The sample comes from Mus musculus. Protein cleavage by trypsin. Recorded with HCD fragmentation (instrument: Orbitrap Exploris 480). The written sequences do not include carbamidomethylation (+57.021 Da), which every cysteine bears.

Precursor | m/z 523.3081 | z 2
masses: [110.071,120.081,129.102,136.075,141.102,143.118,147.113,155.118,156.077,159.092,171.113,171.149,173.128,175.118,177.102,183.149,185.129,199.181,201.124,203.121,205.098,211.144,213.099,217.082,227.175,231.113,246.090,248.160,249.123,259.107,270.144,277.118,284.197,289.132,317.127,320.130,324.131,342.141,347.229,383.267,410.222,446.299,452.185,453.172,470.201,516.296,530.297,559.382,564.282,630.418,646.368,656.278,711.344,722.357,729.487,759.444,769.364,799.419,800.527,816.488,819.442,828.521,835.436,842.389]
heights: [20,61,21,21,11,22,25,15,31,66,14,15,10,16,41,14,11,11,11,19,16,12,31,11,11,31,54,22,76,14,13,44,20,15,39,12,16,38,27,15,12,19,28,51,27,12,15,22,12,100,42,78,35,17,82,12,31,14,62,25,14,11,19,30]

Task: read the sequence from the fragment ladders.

Precursor m/z 523.3081, charge 2+, neutral mass 1044.602 Da.

Series: y; read from: C-terminus; start: water plus a proton (19.018):
y1 147.113: +128.095 = K
y2 248.160: +101.047 = T
y3 347.229: +99.069 = V
y4 446.299: +99.070 = V
y5 559.382: +113.083 = L/I
y6 630.418: +71.036 = A
y7 729.487: +99.069 = V
y8 800.527: +71.040 = A
Taking the last y ion from MH+ leaves 245.08 = possibly M + N

b ions read from the N-terminal end; the starting point is a proton (1.007):
b 246.090: +245.083 = possibly M + N
b 317.127: +71.037 = A

Partial sequence: [245.083]AVALVVTK. L stands for leucine or isoleucine, which have the same mass.

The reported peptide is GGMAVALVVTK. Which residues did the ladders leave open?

- GGM: calculated 245.083, observed 245.083
Calculated mass 1044.600 Da; observed 1044.602 Da.

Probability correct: 99%
What each peak is: 147.113 y1, 248.160 y2, 347.229 y3, 446.299 y4, 559.382 y5, 630.418 y6, 729.487 y7, 800.527 y8, 246.090 b3, 317.127 b4, 129.102 y1-H2O, 289.132 a4, 284.197 internal VAL, 383.267 internal VALV